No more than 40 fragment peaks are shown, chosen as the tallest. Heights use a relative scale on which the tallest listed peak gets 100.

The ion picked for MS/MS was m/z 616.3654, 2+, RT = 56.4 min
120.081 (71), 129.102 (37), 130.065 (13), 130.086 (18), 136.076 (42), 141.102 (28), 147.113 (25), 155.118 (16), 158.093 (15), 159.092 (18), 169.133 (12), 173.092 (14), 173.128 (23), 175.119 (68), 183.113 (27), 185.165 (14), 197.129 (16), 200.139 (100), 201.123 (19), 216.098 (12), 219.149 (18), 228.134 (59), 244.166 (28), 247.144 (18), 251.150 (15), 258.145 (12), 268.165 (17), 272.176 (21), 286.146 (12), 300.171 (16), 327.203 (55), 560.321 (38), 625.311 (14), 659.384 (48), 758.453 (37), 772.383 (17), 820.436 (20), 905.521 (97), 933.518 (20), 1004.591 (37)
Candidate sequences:
* NLVFVVGLSQR [near certain]
Bond coverage: 6 of 10
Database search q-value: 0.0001
Organism: Homo sapiens
Measured neutral mass: 1230.716 Da
Annotated peaks:
175.12,y1
560.32,y5
659.38,y6
758.45,y7
905.52,y8
1004.59,y9
228.13,b2
327.20,b3
158.09,y1-NH3
200.14,a2
173.13,int(LS-CO)
183.11,int(LS-H2O)
201.12,int(LS)
216.10,int(SQ)
219.15,int(VF-CO)
247.14,int(VF)
258.15,int(GLS)
120.08,immonium F

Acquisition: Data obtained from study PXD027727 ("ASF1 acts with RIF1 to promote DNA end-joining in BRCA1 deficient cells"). The biological source of the sample is Homo sapiens. Sample details: strain: HEK293T; material: cells; genotype: overexpression of SFB-tagged ASF1B; treatment: bait: SFB-ASF1B; extract: tandem affinity purification. Proteolysis was carried out with trypsin. Fragmentation by HCD; spectra measured on Q Exactive HF.